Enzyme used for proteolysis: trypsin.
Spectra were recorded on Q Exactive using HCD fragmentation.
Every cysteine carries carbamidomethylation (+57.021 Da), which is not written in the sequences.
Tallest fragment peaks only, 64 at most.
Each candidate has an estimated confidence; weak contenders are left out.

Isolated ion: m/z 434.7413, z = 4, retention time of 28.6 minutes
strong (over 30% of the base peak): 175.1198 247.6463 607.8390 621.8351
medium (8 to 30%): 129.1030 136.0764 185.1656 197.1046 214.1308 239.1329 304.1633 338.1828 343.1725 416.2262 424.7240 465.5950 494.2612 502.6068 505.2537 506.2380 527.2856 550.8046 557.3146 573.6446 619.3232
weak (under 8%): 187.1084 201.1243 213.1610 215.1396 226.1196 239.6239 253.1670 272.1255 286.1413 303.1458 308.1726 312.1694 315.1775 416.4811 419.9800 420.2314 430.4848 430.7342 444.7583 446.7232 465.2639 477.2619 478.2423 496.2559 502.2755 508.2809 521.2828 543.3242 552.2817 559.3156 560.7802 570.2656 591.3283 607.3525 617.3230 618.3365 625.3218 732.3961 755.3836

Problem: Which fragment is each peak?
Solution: 175.1198 y1 +R, 247.6463 y3++ +YR, 312.1694 y4++ +E, 424.7240 y6++ +PQ, 559.3156 y8++ +LR, 465.2639 y10+++ +YL, 508.2809 y11+++ +Q[Deamidated], 214.1308 b2 +GR, 343.1725 b3 +Q[Deamidated], 506.2380 b4 +Y, 619.3232 b5 +L, 444.7583 b7++ +LR, 557.3146 b9++ +PQ, 621.8351 b10++ +E, 521.2828 b12+++ +YR, 477.2619 y3-NH3, 239.1329 y3-NH3++, 494.2612 y7-NH3++, 550.8046 y8-NH3++, 607.3525 y9-NH3++, 197.1046 b2-NH3, 315.1775 a3, 478.2423 a4, 591.3283 a5, 430.4848 prec-NH3++++, 226.1196 internal-PQ, 136.0764 imm. Y, 430.7342 prec-NH3++++ isotope, 465.5950 y10+++ isotope

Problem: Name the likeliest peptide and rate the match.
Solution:
- GRQ[Deamidated]YLLRPQEYRR | very strong

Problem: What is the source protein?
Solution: Gamma-crystallin C (CRYGC, P07315), residues 141 to 153.

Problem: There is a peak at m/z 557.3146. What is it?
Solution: m/z 557.3146 is identified as b9++, representing the first 9 residues (GRQYLLRPQ), charge 2+.

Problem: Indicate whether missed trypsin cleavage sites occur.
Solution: After R2 and R12; 2 in total.